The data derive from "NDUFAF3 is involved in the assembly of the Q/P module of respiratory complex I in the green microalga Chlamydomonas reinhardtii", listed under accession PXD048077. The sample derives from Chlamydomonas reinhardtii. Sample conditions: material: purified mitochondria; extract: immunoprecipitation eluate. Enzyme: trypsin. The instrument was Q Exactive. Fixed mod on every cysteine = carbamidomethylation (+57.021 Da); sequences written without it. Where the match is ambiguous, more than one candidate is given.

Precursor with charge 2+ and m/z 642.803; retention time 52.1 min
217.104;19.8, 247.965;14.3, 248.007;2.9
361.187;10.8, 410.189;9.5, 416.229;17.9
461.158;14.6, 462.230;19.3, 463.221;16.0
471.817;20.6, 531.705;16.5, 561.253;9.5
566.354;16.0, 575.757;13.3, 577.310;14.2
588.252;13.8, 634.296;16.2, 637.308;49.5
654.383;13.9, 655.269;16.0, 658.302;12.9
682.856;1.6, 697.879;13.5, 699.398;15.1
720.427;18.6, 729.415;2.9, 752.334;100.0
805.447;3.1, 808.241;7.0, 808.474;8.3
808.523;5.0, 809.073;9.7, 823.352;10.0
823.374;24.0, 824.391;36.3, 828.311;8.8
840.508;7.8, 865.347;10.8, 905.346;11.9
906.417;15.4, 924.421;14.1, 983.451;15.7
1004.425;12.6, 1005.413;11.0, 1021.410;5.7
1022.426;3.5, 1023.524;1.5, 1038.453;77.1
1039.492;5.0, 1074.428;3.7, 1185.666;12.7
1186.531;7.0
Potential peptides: {"VFNTAN[+0.9840]WFER": "confident, 99%"}
Mods: deamidation on N6
Matched intensity: 40%
Cleavages seen: 5 of 9
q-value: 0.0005
Precursor neutral mass: 1283.591 Da
Order not shown by the fragments: V1-F2, W7-R10
Fragment assignments:
217.104;19.8 none, 247.965;14.3 none, 248.007;2.9 none
361.187;10.8 b3, 410.189;9.5 none, 416.229;17.9 none
461.158;14.6 none, 462.230;19.3 b4, 463.221;16.0 none
471.817;20.6 none, 531.705;16.5 none, 561.253;9.5 none
566.354;16.0 none, 575.757;13.3 none, 577.310;14.2 none
588.252;13.8 none, 634.296;16.2 p-NH3²⁺, 637.308;49.5 y4
654.383;13.9 none, 655.269;16.0 none, 658.302;12.9 none
682.856;1.6 none, 697.879;13.5 none, 699.398;15.1 none
720.427;18.6 none, 729.415;2.9 none, 752.334;100.0 y5
805.447;3.1 none, 808.241;7.0 none, 808.474;8.3 none
808.523;5.0 none, 809.073;9.7 none, 823.352;10.0 none
823.374;24.0 y6, 824.391;36.3 none, 828.311;8.8 none
840.508;7.8 none, 865.347;10.8 none, 905.346;11.9 none
906.417;15.4 y7-H2O, 924.421;14.1 y7, 983.451;15.7 none
1004.425;12.6 none, 1005.413;11.0 none, 1021.410;5.7 none
1022.426;3.5 none, 1023.524;1.5 none, 1038.453;77.1 y8
1039.492;5.0 none, 1074.428;3.7 none, 1185.666;12.7 none
1186.531;7.0 none